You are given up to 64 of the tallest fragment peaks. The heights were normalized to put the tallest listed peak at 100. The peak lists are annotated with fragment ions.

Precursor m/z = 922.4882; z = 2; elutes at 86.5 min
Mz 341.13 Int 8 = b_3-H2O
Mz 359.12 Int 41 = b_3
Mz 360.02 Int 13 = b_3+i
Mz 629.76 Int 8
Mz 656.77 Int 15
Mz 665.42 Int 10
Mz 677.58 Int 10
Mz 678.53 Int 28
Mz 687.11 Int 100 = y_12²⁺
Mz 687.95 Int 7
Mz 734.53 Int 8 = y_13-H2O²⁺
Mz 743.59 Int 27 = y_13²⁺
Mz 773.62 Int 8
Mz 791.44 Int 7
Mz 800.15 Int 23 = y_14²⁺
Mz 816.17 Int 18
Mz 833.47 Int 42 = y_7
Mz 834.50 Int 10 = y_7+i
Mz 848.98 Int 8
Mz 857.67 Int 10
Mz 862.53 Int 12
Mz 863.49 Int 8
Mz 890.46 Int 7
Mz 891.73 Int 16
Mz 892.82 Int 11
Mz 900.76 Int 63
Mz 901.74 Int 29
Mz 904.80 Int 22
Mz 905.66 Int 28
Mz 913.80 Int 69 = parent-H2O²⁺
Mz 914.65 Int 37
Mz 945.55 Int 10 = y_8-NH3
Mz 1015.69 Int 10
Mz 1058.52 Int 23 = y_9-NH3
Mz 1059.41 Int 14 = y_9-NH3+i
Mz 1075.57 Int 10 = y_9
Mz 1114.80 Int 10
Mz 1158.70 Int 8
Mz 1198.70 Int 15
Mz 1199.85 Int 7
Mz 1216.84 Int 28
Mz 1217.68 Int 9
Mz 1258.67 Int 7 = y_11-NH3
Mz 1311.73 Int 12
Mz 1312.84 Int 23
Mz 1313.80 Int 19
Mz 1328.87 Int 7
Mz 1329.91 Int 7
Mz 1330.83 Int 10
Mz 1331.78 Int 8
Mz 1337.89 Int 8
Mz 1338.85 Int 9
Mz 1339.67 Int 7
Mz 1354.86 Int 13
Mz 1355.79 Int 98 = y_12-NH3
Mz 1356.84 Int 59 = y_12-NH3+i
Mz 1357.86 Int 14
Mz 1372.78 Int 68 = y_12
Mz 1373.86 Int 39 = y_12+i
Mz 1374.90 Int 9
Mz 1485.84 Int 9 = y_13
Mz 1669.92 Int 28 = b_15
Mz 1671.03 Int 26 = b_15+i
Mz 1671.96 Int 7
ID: MNLIPTVIETTNRGER 90%
PTMs: none; Monoisotopic mass: 1842.9622 Da; Bonds covered: 6 of 15; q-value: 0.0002; From protein: ATP-dependent Clp protease proteolytic subunit (clpP, A6QF76); Organism: Staphylococcus aureus; Stretches of unproven order: M1-N2, P5-V7, I8-E9, T10-E15

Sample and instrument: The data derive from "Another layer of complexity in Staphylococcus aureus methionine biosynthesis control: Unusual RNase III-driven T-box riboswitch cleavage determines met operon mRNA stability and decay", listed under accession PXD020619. The sample is from Staphylococcus aureus subsp. aureus str. Newman. Protein cleavage by trypsin. The fragmentation method was CID. Fragment masses are of low resolution, good to about 0.5 m/z.